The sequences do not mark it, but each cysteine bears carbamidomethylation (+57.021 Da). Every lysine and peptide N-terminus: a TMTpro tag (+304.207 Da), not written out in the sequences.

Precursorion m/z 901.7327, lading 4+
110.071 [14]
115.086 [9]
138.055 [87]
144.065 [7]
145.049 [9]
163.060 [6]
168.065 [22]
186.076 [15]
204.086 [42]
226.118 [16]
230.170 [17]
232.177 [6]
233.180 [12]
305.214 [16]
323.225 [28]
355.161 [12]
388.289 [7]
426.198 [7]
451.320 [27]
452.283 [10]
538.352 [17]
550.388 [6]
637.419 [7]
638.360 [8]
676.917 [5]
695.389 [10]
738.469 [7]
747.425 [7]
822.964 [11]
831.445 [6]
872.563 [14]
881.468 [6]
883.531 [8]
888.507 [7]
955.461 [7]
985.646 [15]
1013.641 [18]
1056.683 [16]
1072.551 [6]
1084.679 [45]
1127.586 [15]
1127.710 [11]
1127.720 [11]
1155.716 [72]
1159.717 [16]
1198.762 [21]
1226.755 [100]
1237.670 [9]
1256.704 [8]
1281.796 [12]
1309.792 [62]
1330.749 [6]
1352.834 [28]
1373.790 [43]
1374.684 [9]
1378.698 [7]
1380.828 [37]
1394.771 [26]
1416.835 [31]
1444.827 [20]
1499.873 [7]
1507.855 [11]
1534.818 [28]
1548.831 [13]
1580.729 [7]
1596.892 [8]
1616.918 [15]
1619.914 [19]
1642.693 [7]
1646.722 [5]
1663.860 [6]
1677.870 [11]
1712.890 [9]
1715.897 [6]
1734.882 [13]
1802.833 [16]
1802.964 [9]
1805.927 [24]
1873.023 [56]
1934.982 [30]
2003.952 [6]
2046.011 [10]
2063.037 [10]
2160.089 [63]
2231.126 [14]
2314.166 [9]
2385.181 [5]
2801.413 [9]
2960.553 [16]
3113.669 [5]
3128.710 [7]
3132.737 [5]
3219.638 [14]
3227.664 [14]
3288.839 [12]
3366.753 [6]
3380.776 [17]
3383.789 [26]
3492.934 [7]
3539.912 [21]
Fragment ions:
| m/z | ion |
|---|---|
| 451.320 | y1 +K |
| 695.389 | y3 +DE |
| 881.468 | y4 +W |
| 1534.818 | y10 |
| 1663.860 | y11 +E |
| 1805.927 | y13 +AA |
| 1934.982 | y14 +E |
| 2063.037 | y15 +Q |
| 2160.089 | y16 +P |
| 2231.126 | y17 +A |
| 1013.641 | b7 |
| 1084.679 | b8 +A |
| 1155.716 | b9 +A |
| 1226.755 | b10 +A |
| 1373.790 | b11 +M(+15.99) |
| 1444.827 | b12 +A |
| 2046.011 | y15-NH3 |
| 2314.166 | y18-CH4SO |
| 883.531 | b6-NH3 |
| 1309.792 | b11-CH4SO |
| 1380.828 | b12-CH4SO |
| 2960.553 | b26-CH4SO |
| 985.646 | a7 |
| 1056.683 | a8 |
| 1127.720 | a9 |
| 1198.762 | a10 |
| 1416.835 | a12 |
| 355.161 | internal PQE |
| 426.198 | internal APQE |
| 305.214 | tag ion |
Sequences that fit:
- VRPGSVLAAAM(+15.99)APQEAAEPVRDVSWDEK, confident, 99%
Modified residues: oxidation on M11; Elemental formula: C145[13C]14H257N39[15N]4O49S; Share of listed intensity explained: 46%; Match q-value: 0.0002; Protein: G protein-regulated inducer of neurite outgrowth 1 (Gprin1, A0A8I6AJM0); Location: 797-824; Observed mass: 3602.902 Da

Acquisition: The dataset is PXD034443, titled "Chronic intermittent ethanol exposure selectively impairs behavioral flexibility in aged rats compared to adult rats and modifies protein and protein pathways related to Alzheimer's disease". Species: Rattus norvegicus. Proteolysis was carried out with trypsin. Instrument for these spectra: Q Exactive HF.